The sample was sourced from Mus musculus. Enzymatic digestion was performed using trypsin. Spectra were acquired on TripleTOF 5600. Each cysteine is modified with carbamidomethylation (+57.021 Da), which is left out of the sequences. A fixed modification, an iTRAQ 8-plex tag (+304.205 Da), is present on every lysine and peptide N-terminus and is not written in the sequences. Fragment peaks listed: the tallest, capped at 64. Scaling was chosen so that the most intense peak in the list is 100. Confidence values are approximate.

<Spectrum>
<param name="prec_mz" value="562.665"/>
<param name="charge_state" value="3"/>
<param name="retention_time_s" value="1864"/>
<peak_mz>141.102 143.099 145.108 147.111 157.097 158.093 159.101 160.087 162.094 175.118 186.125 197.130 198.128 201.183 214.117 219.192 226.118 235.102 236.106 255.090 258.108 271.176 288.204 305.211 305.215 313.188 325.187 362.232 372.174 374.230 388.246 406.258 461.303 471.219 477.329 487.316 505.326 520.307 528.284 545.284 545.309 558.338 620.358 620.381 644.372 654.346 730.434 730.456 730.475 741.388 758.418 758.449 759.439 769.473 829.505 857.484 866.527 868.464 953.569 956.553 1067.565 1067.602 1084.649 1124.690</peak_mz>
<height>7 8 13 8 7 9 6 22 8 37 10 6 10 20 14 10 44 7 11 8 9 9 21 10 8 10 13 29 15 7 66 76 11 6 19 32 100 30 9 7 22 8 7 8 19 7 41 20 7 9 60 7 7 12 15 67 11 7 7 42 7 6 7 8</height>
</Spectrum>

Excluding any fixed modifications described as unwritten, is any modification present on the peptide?
None.

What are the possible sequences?
TVPQVVNVQELR
Posterior probability: 99%

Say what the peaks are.
505.326: b2
406.258: b1
857.484: y7
758.418: y6
226.118: int PQ
956.553: y8
730.434: b4
175.118: y1
487.316: b2-H2O
545.309: y4
288.204: y2
477.329: a2
644.372: y5
829.505: b5
214.117: int VN
325.187: int VPQ
313.188: int VVN
186.125: int VN-CO
305.211: whole tag
158.093: y1-NH3
741.388: y6-NH3
271.176: y2-NH3
528.284: y4-NH3
258.108: int QE
471.219: int NVQE
197.130: int VP
1067.602: y9-NH3

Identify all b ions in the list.
b1, b2, b4 and b5.

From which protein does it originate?
Nuclear pore complex protein Nup214 (Nup214, Q80U93), residues 1124 to 1135.

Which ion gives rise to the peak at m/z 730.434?
What appears at m/z 730.434 is b4, namely the first 4 residues (TVPQ), charge 1+.

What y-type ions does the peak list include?
y1, y2, y4, y5, y6, y7 and y8.